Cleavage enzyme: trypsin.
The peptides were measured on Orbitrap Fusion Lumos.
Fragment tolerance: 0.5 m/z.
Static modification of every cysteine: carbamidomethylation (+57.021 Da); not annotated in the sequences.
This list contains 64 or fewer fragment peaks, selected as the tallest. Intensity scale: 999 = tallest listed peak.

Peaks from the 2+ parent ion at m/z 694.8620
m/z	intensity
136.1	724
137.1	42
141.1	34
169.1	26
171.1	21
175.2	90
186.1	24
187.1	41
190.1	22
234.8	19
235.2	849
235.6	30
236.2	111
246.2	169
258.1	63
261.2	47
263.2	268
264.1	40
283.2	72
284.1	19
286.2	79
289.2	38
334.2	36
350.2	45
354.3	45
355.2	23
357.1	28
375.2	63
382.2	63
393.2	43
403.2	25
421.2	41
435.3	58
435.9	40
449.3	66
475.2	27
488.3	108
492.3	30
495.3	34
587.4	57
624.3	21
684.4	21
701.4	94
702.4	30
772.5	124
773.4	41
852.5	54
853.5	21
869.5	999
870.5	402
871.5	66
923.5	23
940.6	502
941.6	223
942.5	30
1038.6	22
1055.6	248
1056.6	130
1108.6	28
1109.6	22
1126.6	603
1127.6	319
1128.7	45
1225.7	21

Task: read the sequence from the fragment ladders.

The 2+ precursor at m/z 694.8620 corresponds to a neutral mass of 1387.709 Da.

y series, read from the C-terminus, starting from water plus a proton (19.018):
y1 175.2: +156.2 = R
y2 246.2: +71.0 = A
y3 375.2: +129.0 = E
y4 488.3: +113.1 = L/I
y5 587.4: +99.1 = V
y6 701.4: +114.0 = N
y7 772.5: +71.1 = A
y8 869.5: +97.0 = P
y9 940.6: +71.1 = A
y10 1055.6: +115.0 = D
y11 1126.6: +71.0 = A
y12 1225.7: +99.1 = V
Interval from the last y ion to the full peptide (MH+): 163.0 = Y

With a proton (1.007) as the starting point, the b ladder from the N-terminus reads:
b2 263.2: +262.2 = a gap that fits D + F, or D + M(+15.99), or M + M, or V + Y (order open)
b3 334.2: +71.0 = A
b4 449.3: +115.1 = D

The matched peptide reads YVADAPANVLEAR and has a calculated mass of 1387.710 Da. Caveat: nothing in these steps tells L from I.

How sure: 0.99
Identified fragments:
* 175.2 = y1 +R
* 246.2 = y2 +A
* 375.2 = y3 +E
* 488.3 = y4 +L
* 587.4 = y5 +V
* 701.4 = y6 +N
* 772.5 = y7 +A
* 869.5 = y8 +P
* 435.3 = y8++
* 940.6 = y9 +A
* 1055.6 = y10 +D
* 1126.6 = y11 +A
* 1225.7 = y12 +V
* 263.2 = b2 +YV
* 334.2 = b3 +A
* 449.3 = b4 +D
* 357.1 = y3-H2O
* 684.4 = y6-NH3
* 852.5 = y8-NH3
* 923.5 = y9-NH3
* 1038.6 = y10-NH3
* 1108.6 = y11-H2O
* 235.2 = a2
* 421.2 = a4
* 492.3 = a5
* 702.4 = y6 isotope
* 773.4 = y7 isotope
* 853.5 = y8-NH3 isotope
* 870.5 = y8 isotope
* 941.6 = y9 isotope
* 1056.6 = y10 isotope
* 1127.6 = y11 isotope